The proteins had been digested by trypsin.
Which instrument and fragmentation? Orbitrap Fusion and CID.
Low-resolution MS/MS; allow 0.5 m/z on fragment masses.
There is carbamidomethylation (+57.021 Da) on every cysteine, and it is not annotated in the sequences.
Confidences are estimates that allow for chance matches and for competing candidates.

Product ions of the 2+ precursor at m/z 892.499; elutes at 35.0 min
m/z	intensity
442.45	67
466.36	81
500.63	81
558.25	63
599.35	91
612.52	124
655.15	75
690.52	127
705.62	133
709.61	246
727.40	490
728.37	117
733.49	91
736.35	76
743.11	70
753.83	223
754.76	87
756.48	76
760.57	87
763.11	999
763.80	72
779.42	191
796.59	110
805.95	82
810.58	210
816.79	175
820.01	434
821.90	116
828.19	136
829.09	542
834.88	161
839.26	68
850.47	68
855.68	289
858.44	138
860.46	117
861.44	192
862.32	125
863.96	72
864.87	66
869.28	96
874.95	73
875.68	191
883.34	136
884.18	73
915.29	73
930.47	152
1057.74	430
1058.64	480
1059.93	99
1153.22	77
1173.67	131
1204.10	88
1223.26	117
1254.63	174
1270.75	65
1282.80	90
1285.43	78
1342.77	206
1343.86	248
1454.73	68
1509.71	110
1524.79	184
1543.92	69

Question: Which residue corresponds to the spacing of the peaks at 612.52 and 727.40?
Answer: The step is 114.88; aspartate (D) has residue mass 115.03 and matches it.

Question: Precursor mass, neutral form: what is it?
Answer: Taking the proton mass 1.00728 off the m/z and then multiplying by 2 gives 1782.983 Da.

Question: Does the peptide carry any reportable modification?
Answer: None to report.

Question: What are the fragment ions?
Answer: b4 (442.45); b6 (612.52); b14++ (705.62); b7 (727.40); b7 isotope (728.37); y14++ (736.35); b15++ or y15-H2O++ (763.11); y7 (858.44); p-H2O++ (883.34); y10 (1057.74); y13 (1342.77); y14-NH3 (1454.73); b15 (1524.79)

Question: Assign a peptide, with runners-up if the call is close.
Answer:
1. KIAEGLDAAGRAQQDLK	99%

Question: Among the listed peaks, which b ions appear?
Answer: b4, b6, b7, b14 and b15.

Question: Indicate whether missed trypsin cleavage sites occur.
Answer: 2, C-terminal to K1 and R11.